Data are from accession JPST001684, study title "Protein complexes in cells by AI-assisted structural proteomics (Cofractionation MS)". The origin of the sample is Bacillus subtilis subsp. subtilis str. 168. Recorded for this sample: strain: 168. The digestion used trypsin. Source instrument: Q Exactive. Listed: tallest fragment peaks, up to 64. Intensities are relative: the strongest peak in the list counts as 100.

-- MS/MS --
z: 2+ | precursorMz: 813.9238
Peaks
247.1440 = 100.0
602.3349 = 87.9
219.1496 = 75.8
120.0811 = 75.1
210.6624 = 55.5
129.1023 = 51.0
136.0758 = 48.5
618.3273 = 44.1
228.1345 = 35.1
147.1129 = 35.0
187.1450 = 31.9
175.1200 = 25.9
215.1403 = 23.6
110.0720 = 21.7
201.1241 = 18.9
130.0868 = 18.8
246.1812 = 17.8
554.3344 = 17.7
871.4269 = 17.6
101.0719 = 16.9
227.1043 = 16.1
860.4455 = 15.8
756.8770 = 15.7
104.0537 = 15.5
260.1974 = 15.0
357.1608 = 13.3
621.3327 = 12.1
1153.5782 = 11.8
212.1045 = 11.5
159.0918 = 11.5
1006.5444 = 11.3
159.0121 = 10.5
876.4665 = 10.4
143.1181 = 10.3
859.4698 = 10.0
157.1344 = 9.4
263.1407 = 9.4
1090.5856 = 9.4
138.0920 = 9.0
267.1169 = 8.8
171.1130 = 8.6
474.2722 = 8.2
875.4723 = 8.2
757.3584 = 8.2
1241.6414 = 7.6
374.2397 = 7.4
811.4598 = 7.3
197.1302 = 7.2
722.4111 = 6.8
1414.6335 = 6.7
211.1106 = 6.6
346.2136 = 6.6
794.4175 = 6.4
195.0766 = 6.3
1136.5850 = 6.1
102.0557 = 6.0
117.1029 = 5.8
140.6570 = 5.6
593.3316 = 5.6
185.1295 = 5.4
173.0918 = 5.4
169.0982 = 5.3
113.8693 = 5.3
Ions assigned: 147.1129 y1 +K, 246.1812 y2 +V, 374.2397 y3 +Q, 602.3349 y5 +PM, 859.4698 y8 +SGI, 1006.5444 y9 +F, 1153.5782 y10 +M[+15.9949], 247.1440 b2 +VF, 346.2136 b3 +V, 474.2722 b4 +Q, 129.1023 y1-H2O, 130.0868 y1-NH3, 219.1496 a2, 357.1608 internal PMQ, 101.0719 imm Q, 104.0537 imm M, 120.0811 imm F
Candidate: VFVQM[+15.9949]FSGIPMQVK 0.98
Mods: oxidation on M5
Elemental formula: C75H119N17O19S2
Calculated mass: 1625.8310 Da
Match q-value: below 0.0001
Source protein: Uncharacterized protein YpgR (ypgR, P54169)
Position in protein: 106-119
Protein's organism: Bacillus subtilis